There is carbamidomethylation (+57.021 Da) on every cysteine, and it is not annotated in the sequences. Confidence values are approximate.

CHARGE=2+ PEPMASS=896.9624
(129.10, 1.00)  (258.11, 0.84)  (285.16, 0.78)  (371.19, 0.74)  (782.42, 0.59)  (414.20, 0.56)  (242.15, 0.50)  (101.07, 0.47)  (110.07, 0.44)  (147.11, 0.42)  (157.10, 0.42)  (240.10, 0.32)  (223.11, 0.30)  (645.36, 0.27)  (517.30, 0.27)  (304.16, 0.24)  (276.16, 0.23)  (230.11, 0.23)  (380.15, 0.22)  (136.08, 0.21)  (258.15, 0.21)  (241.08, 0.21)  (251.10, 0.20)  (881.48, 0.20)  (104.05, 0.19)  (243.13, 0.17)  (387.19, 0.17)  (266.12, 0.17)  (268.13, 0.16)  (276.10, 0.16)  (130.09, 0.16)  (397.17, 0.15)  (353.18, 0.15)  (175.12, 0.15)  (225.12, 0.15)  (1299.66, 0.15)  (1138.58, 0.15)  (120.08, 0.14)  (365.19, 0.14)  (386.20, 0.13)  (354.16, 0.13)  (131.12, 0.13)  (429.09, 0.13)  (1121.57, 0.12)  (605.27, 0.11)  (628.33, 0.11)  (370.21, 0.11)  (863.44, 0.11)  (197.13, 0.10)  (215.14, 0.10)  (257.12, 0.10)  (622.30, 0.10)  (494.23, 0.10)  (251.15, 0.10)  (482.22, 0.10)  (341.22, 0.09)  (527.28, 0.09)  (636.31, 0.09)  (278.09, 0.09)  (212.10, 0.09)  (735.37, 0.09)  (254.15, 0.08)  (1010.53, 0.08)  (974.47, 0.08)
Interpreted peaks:
ion	m/z
y1 +K	147.11
y2 +E	276.16
y4 +LQ	517.30
y5 +Q	645.36
y6 +H	782.42
y7 +V	881.48
y8 +E	1010.53
y9 +Q	1138.58
b1 +(+43.01)-I	157.10
b2 +Q	285.16
b3 +E	414.20
b4 +L	527.28
y1-NH3	130.09
y2-H2O	258.15
y3-NH3	387.19
y5-NH3	628.33
b2-NH3	268.13
b3-NH3	397.17
a1	129.10
a3	386.20
int. EL-CO	215.14
int. EL-H2O	225.12
int. QE-CO	230.11
int. QE-H2O	240.10
int. LQ	242.15
int. EL	243.13
int. QQ	257.12
int. QE	258.11
int. HQ	266.12
int. QEL-H2O	353.18
int. VHQ	365.19
int. LQQ	370.21
int. QEL	371.19
int. QEVH	494.23
Q immonium	101.07
H immonium	110.07
Assignment: (+43.01)-IQELQQEVHQLQEK
Confidence: 99%
Calculated mass: 1791.9115 Da | Precursor error: -0.7 ppm | Intensity explained: 74% | Bonds covered: 12 of 13 | From protein: Centrosomal protein of 135 kDa (CEP135, Q66GS9) | Protein positions: 206-219 | Organism: Homo sapiens | Order not fixed by the main ion series: L11-Q12

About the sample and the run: The sample is from Homo sapiens. Conditions of this sample: clinical group: histologically normal; time: adult; material: CD4+ T cells; extract: basic reversed-phase peptide fractionation; method: basic reversed-phase fractionation, LTQ Orbitrap Velos; fraction: 14. For digestion, trypsin was used. Fragmentation was done with HCD.